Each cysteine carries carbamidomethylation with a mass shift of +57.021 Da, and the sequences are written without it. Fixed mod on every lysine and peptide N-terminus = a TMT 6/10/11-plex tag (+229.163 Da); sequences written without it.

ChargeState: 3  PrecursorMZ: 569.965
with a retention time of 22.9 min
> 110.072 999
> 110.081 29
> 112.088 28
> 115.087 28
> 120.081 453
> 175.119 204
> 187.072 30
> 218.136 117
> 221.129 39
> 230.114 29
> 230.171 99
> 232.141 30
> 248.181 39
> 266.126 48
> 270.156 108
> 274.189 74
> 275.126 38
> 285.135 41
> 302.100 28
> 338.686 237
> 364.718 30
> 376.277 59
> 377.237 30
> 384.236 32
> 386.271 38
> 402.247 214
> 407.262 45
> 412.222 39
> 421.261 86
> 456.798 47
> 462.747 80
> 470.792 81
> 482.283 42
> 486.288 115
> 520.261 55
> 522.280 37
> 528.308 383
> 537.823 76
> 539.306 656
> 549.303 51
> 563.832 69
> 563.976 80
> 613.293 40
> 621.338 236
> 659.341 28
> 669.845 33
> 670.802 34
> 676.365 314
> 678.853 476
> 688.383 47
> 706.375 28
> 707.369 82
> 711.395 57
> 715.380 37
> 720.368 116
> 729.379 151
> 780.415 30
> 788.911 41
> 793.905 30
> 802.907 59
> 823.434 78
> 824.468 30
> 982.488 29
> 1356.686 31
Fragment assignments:
m/z 175.119: y1
m/z 232.141: y2
m/z 482.283: y4
m/z 706.375: y6
m/z 377.237: b1
m/z 688.383: b4
m/z 110.072: Imm-H
m/z 112.088: Imm-R-NH3
m/z 120.081: Imm-F
m/z 230.171: intact tag
Proposed peptide: FPVDENASHLHGR - 99%
Mods: only the fixed ones
Molecular formula: C72[13C]4H115N22[15N]O22
Calculated mass: 1706.8692 Da
Matched intensity: 28%
Backbone bonds with an ion: 6 of 12
Species: Rattus norvegicus
Precursor neutral mass: 1706.873 Da
Order not shown by the fragments: P2-D4, E5-A7, S8-H9, L10-H11
Probably co-isolated: RPGTSLVDADDTFHHQVR (4+), giving y2 274.189, y3 402.247, y4 539.306, y5 676.365, y6 823.434

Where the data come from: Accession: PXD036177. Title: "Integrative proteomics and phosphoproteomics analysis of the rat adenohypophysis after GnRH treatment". Source species: Rattus norvegicus. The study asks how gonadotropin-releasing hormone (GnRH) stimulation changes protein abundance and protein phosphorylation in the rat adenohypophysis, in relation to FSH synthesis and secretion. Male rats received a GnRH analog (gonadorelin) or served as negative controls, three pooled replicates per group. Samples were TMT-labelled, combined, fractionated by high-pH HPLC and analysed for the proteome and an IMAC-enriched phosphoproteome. Recorded for this sample: material: adenohypophysis; multiplexed conditions: negative control and GnRH (gonadorelin) treated. Proteolysis: trypsin. Run on Q Exactive HF, fragmented with HCD.